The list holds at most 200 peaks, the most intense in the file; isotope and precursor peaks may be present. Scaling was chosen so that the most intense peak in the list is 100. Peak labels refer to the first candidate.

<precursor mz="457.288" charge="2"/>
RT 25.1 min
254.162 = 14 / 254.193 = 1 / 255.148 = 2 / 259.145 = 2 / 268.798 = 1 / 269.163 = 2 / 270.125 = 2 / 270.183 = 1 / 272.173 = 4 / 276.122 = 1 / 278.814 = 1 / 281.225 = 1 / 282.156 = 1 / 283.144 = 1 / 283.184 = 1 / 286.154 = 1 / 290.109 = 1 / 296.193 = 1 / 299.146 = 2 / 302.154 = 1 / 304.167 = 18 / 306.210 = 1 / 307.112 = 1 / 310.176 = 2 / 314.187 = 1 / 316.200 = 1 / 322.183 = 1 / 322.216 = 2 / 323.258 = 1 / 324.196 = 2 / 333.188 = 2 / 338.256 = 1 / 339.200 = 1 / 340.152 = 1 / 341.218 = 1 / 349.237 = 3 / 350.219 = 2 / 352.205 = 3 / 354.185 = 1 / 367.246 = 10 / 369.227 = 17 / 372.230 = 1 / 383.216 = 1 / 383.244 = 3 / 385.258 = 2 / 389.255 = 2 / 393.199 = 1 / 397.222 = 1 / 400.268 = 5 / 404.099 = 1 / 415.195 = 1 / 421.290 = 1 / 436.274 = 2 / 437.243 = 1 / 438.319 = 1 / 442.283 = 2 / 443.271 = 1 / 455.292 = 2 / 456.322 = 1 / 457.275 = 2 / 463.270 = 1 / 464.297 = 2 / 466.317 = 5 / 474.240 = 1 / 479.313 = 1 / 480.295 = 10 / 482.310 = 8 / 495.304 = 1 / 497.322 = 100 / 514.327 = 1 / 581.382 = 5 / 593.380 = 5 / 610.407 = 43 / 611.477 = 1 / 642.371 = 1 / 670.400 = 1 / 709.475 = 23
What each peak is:
254.162 internal PR
286.154 b3-H2O
304.167 b3
367.246 internal LPR
383.244 y3-NH3
400.268 y3
464.297 internal LPRP
466.317 internal VLPR
479.313 y4-H2O
480.295 y4-NH3
497.322 y4
593.380 y5-NH3
610.407 y5
670.400 b6
709.475 y6
Leading candidate: GFVLPRPK (99%)
PTMs: none | Chemical formula: C44H72N12O9 | Theoretical neutral mass: 912.5545 Da | Bond coverage: 5 of 7 | Protein: Predicted protein (F2D4A4) | Organism: Hordeum vulgare | Precursor neutral mass: 912.561 Da | Order not fixed by the main ion series: G1-F2, P7-K8

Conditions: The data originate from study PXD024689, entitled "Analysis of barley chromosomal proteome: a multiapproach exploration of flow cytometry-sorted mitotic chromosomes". Organism: Hordeum vulgare. Sample details: strain: Morex. Cleaved with trypsin. Which instrument? maXis.